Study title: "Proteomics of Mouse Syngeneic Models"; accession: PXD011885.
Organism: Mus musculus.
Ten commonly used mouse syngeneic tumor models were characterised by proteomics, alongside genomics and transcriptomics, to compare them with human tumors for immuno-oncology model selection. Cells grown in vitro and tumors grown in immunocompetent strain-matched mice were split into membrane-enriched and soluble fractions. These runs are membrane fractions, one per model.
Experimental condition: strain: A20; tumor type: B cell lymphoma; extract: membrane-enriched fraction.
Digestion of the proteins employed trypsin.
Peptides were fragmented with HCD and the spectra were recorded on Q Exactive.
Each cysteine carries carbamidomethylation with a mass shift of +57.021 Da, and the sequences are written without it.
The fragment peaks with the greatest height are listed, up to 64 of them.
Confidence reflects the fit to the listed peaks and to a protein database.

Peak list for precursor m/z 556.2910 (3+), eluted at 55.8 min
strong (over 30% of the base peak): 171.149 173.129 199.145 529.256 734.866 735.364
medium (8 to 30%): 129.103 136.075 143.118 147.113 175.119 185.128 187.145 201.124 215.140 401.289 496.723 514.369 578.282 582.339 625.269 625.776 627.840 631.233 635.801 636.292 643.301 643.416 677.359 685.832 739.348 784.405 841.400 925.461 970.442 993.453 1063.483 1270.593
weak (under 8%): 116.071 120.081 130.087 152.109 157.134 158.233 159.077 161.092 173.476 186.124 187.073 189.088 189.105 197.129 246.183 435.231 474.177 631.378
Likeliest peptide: VVVVDGKEESEYSVK
Match confidence: confident, 99%
Mods: none | Molecular formula: C73H119N17O27 | Precursor error: +3.0 ppm | Bond coverage: 8 of 14 | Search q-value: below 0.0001 | From protein: Disintegrin and metalloproteinase domain-containing protein 17 (Adam17, Q9Z0F8) | Location: 96-110 | Observed mass: 1665.851 Da
Peak labels:
mz,ion
171.149,a(2)
735.364,y(13)^2+ 13C
199.145,b(2)
734.866,y(13)^2+
129.103,y(1)-H2O
635.801,y(11)^2+
578.282,y(10)^2+
1270.593,y(11)
970.442,y(8)
136.075,Y immonium
841.400,y(7)
147.113,y(1)
784.405,y(14)^2+
130.087,y(1)-NH3
246.183,y(2)